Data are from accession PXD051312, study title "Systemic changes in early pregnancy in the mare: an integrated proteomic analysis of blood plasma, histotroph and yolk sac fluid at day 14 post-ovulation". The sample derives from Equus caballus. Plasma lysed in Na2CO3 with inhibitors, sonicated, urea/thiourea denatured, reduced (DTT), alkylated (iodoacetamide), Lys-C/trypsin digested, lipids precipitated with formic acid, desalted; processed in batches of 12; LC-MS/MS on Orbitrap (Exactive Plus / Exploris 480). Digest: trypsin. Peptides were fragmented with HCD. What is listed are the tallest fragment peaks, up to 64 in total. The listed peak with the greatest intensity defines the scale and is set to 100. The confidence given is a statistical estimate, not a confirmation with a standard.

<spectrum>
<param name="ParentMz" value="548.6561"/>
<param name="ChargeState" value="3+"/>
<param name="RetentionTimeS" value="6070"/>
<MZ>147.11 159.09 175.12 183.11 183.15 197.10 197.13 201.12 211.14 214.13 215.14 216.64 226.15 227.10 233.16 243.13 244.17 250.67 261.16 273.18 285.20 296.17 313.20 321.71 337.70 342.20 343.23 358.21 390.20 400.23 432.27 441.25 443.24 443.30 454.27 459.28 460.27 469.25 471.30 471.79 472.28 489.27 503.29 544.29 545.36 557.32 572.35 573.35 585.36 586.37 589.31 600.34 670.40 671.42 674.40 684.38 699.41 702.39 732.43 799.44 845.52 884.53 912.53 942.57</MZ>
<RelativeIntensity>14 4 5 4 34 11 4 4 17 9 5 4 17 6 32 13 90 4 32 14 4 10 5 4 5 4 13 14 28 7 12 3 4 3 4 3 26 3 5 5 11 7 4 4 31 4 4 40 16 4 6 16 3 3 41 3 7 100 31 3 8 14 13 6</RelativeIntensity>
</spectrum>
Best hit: GRVFLEPLFLEVPK
Match confidence: almost certain
Modifications: none
Molecular formula: C80H126N18O19
Calculated monoisotopic mass: 1642.9447 Da
Precursor error: +1.1 ppm
Intensity explained: 90%
Bond coverage: 12 of 13
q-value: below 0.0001
Protein: Cathepsin V (CTSV, A0A3Q2H4E7)
Protein's organism: Equus caballus
Residues the ladder does not order: G1-R2
Peak assignments: 147.11 (y1); 183.15 (PL-CO internal); 197.10 (b2-NH3); 197.13 (VP internal); 211.14 (PL internal); 214.13 (b2); 215.14 (LE-CO internal); 226.15 (y2-H2O); 227.10 (EP internal); 233.16 (FL-CO internal); 243.13 (LE internal); 244.17 (y2); 261.16 (FL internal); 285.20 (a3); 296.17 (b3-NH3); 313.20 (b3); 342.20 (LEV internal); 343.23 (y3); 358.21 (PLF internal); 390.20 (FLE internal); 400.23 (b7++); 432.27 (a4); 443.24 (b4-NH3); 454.27 (y4-H2O); 460.27 (b4); 471.30 (PLFL internal); 471.79 (y8++); 472.28 (y4); 489.27 (VFLE internal); 503.29 (LFLE internal); 545.36 (a5); 573.35 (b5); 585.36 (y5); 600.34 (PLFLE internal); 674.40 (a6); 684.38 (b6-H2O); 699.41 (PLFLEV internal); 702.39 (b6); 732.43 (y6); 799.44 (b7); 845.52 (y7); 884.53 (a8); 912.53 (b8); 942.57 (y8)